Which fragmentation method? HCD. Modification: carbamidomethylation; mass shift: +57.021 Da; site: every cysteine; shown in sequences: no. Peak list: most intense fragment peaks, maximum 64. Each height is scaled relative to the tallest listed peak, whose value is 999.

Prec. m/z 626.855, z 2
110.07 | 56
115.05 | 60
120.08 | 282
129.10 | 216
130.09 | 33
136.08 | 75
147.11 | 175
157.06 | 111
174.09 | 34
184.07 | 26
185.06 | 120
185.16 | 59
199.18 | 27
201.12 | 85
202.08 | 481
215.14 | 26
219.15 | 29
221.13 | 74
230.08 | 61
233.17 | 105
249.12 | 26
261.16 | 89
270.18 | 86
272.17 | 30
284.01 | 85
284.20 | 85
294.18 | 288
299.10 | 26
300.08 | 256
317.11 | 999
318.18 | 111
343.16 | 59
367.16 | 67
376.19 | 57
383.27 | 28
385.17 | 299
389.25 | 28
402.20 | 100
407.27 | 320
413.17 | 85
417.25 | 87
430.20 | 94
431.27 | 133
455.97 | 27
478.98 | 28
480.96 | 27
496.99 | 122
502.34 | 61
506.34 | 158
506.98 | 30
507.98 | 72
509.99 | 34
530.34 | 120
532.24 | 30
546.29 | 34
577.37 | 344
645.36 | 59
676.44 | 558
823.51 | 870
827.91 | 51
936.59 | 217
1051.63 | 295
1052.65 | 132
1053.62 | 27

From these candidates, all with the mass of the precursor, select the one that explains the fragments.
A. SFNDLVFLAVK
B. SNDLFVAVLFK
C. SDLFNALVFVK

Option: B; peptide: SNDLFVAVLFK. Matching the b and y ions to the spectrum gives 3 for A, 12 for B and 2 for C.

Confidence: 99%
Peak identities: 317.11 [b3], 823.51 [y7], 676.44 [y6], 202.08 [b2], 577.37 [y5], 407.27 [y3], 1051.63 [y9], 294.18 [y2], 120.08 [immonium F], 300.08 [b3-17], 936.59 [y8], 129.10 [y1-18], 147.11 [y1], 506.34 [y4], 431.27 [LFVA internal], 185.06 [b2-17], 318.18 [FVA internal], 233.17 [LF-28 internal], 402.20 [a4], 430.20 [b4], 261.16 [LF internal], 417.25 [FVAV internal], 270.18 [VAV internal], 413.17 [b4-17], 284.20 [AVL internal], 230.08 [ND internal], 343.16 [NDL internal], 376.19 [DLF internal], 174.09 [a2], 130.09 [y1-17], 389.25 [y3-18], 383.27 [VAVL internal], 299.10 [b3-18], 184.07 [b2-18]